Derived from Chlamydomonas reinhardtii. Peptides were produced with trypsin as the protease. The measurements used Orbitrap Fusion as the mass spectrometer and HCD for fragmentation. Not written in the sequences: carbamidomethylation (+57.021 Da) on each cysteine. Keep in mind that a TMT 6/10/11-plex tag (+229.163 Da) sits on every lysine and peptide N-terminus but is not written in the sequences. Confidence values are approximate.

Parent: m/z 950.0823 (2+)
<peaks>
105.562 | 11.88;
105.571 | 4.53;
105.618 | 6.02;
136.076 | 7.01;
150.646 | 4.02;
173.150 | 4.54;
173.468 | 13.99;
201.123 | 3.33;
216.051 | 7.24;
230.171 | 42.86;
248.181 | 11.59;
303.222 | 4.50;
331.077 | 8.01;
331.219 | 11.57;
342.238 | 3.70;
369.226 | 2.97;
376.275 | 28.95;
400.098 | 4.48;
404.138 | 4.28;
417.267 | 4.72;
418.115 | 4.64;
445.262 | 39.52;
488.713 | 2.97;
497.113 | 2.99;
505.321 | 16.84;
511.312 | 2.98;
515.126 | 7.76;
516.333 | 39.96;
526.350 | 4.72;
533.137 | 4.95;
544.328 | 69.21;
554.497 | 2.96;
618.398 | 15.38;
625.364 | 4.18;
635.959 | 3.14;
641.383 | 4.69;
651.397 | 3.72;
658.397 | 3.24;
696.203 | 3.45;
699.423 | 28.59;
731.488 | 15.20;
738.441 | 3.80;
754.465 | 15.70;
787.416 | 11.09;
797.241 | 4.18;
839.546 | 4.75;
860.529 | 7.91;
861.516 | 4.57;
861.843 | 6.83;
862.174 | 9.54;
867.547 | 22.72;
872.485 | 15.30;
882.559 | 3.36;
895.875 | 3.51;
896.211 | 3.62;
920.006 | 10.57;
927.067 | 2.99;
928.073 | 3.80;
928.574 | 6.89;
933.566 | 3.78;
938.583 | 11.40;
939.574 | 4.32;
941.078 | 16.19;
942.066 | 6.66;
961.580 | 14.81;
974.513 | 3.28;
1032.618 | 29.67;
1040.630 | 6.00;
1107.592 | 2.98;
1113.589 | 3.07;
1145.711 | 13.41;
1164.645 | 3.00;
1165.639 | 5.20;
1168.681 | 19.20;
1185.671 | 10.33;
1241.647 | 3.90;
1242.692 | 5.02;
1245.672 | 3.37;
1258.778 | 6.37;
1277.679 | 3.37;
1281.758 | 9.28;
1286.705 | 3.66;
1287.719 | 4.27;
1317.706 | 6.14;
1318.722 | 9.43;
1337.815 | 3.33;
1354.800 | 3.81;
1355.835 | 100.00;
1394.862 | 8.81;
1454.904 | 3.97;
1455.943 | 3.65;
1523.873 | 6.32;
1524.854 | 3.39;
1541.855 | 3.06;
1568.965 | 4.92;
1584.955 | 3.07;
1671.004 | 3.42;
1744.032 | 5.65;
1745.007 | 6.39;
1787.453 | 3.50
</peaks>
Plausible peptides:
1. TNVPLLATEIIEK (very high)
Monoisotopic mass: 1898.1494 Da | Precursor mass error: +0.3 ppm | Intensity explained: 60% | Backbone bonds with an ion: 12 of 12 | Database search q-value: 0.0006 | From protein: Kinesin associated protein (KAP, Q5G8B9) | Protein positions: 60-72 | Measured neutral mass: 1898.150 Da | Stretches of unproven order: none
Peak assignments: 230.17 is intact tag | 303.22 is a1 | 331.22 is b1 | 376.28 is y1 | 417.27 is a2 | 445.26 is b2 | 505.32 is y2 | 516.33 is a3 | 544.33 is b3 | 618.40 is y3 | 641.38 is b4 | 731.49 is y4 | 754.47 is b5 | 860.53 is y5 | 867.55 is b6 | 938.58 is b7 | 941.08 is prec-H2O²⁺ | 961.58 is y6 | 1032.62 is y7 | 1145.71 is y8 | 1168.68 is b9 | 1258.78 is y9 | 1281.76 is b10 | 1337.82 is y10-H2O | 1355.84 is y10 | 1394.86 is b11 | 1454.90 is y11 | 1523.87 is b12 | 1568.97 is y12